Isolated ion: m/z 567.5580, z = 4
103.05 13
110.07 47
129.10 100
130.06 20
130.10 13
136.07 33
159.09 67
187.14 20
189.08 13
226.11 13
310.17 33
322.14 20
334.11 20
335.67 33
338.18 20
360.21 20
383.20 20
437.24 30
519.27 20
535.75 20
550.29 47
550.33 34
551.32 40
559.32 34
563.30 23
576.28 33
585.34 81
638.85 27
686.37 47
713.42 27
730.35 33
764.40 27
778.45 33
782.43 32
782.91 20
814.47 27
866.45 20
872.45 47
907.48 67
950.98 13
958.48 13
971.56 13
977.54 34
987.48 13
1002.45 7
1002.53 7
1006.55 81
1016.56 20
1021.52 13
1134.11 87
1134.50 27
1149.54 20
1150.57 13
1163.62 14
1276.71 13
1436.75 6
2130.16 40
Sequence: HPLNNKWTLWYTKPQVNK - 0.99
Mods: none | Mass error: +0.8 ppm | Share of listed intensity explained: 45% | Cleavages seen: 9 of 17 | Order taken from the database: P2-N5, W7-T8, P14-K18
Labelled peaks: 585.34 (y5), 713.42 (y6), 814.47 (y7), 977.54 (y8), 1163.62 (y9), 1276.71 (y10), 638.85 (y10++), 782.43 (y12++), 2130.16 (y17), 576.28 (b5), 129.10 (y1-H2O), 686.37 (b6-H2O), 872.45 (b7-H2O), 563.30 (prec-NH3++++), 1134.11 (prec++), 110.07 (imm. H), 136.07 (imm. Y), 159.09 (imm. W)

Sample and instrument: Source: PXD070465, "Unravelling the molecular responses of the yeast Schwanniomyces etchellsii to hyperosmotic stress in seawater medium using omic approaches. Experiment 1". Conditions of this sample: organism: Schwanniomyces etchellsii; strain: CECT 11406; material: yeast cells. Proteins were cut into peptides with trypsin. MS/MS acquired on TripleTOF 6600+.